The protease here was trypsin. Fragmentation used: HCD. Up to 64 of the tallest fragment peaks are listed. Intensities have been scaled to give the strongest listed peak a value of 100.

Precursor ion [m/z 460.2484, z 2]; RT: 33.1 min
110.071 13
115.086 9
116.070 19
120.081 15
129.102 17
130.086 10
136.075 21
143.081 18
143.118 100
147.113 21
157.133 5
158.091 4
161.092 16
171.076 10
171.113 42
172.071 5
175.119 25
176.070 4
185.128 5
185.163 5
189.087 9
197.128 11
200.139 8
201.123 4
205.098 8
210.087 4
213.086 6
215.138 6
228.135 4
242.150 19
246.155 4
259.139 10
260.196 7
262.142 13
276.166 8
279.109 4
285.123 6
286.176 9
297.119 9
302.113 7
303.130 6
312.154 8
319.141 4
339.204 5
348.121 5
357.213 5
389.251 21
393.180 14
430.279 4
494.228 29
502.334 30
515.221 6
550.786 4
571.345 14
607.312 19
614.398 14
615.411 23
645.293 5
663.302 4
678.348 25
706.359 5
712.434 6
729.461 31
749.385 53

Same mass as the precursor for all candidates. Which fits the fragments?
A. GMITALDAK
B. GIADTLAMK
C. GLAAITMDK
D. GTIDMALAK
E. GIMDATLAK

The answer is C. Ion matches (b and y): 1 for A, 5 for B, 9 for C, 1 for D and 3 for E.

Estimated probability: 0.99
What each peak is: 115.086 AA-CO internal, 129.102 y1-H2O, 130.086 y1-NH3, 143.081 AA internal, 143.118 a2, 147.113 y1, 157.133 LA-CO internal, 171.113 b2, 185.128 LA internal, 197.128 IT-H2O internal, 215.138 IT internal, 242.150 b3, 262.142 y2, 286.176 AIT internal, 348.121 TMD internal, 357.213 AAIT internal, 393.180 y3, 494.228 y4, 607.312 y5, 678.348 y6, 749.385 y7